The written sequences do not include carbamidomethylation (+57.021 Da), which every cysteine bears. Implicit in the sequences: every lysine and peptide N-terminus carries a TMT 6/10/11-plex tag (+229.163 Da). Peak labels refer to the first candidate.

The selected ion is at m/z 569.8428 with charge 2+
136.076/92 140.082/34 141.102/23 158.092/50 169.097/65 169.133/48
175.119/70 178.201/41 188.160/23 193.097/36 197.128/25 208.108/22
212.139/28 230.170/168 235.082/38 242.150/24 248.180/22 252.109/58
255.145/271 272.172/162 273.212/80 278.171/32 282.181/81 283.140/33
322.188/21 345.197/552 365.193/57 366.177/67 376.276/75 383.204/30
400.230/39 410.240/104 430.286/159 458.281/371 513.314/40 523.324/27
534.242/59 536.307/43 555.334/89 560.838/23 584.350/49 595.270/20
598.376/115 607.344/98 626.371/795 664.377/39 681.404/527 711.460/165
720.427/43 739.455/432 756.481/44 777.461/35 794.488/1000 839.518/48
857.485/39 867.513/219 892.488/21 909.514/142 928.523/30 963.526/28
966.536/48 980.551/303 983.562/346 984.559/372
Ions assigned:
y_1 +R	175.119
y_2 +P	272.172
y_3 +Q	400.230
y_4 +I	513.314
y_5 +A	584.350
y_6 +P	681.404
y_7 +L	794.488
b_1 +D	345.197
b_2 +L	458.281
b_3 +P	555.334
b_4 +A	626.371
b_5 +I	739.455
b_6 +Q	867.513
y_1-NH3	158.092
y_2-NH3	255.145
y_3-NH3	383.204
y_6-NH3	664.377
y_7-NH3	777.461
a_2	430.286
a_4	598.376
a_5	711.460
a_6	839.518
prec-H2O 2+	560.838
PA-CO internal	141.102
PA internal	169.097
IQ internal	242.150
LPA internal	282.181
PAIQ internal	410.240
whole tag	230.170
Interpretation: DLPAIQPR, secure, 99%
Modified residues: only the fixed ones
Calculated monoisotopic mass: 1137.6709 Da
Mass error: +0.1 ppm
Explained intensity: 70%
Protein match: Pyridoxal phosphate homeostasis protein (Plpbp, Q9Z2Y8)
Organism: Mus musculus
Observed mass: 1137.671 Da

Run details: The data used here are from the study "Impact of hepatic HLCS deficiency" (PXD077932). Derived from Mus musculus. Sample details: run type: fraction series; material: liver; genotype: Hlcs floxed; time: 24 h fasted; tmt mix: eGFP-injected control and iCre-injected Hlcs liver knockout; fraction: 14. Enzymatic digestion was performed using trypsin. Acquisition details: instrument Orbitrap Fusion Lumos, fragmentation HCD.